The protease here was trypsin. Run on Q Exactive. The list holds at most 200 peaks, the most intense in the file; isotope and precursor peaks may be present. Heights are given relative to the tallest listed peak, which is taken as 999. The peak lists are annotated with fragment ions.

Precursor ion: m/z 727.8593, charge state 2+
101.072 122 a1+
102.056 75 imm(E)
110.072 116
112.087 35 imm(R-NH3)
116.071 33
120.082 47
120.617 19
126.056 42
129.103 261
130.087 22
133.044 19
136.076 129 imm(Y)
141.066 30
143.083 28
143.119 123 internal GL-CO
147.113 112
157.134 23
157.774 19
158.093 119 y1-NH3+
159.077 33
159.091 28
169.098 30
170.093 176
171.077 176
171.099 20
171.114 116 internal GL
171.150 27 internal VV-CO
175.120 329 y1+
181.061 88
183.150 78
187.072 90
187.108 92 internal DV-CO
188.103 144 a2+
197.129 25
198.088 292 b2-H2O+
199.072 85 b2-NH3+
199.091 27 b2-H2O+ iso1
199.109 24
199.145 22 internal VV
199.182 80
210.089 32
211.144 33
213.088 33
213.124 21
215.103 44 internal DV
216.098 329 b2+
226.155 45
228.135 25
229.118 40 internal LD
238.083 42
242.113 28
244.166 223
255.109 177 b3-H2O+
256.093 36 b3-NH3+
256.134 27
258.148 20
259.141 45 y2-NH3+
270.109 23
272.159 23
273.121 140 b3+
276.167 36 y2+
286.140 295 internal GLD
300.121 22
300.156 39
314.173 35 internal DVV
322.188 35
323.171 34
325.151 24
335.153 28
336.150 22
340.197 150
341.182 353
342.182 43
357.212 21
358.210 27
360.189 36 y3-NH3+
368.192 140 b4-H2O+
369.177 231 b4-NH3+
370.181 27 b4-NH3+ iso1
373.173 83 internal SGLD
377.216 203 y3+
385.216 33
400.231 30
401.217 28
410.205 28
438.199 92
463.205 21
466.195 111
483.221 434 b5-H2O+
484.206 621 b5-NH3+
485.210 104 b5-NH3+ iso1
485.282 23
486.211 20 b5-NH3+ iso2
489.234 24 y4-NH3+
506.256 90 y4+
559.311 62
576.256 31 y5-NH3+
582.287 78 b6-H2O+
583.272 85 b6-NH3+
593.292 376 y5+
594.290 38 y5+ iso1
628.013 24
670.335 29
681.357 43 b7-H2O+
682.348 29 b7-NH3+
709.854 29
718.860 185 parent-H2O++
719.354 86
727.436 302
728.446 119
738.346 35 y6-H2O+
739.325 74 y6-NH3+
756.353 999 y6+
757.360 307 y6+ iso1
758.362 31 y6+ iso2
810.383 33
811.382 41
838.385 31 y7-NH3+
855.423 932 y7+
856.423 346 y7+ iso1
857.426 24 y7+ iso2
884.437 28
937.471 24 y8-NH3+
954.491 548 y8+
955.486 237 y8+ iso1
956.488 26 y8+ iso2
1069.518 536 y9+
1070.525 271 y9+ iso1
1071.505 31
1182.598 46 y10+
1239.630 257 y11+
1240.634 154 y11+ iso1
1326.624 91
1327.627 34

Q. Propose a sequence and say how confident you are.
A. QSGLDVVYSETTR
Probability correct: 0.99

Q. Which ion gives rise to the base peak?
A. The ion at m/z 756.353 is y6+, corresponding to the last 6 residues (YSETTR), charge 1+.

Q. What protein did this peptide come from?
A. Pre-mRNA splicing factor (NCU07069, Q7S6F4), residues 126 to 138.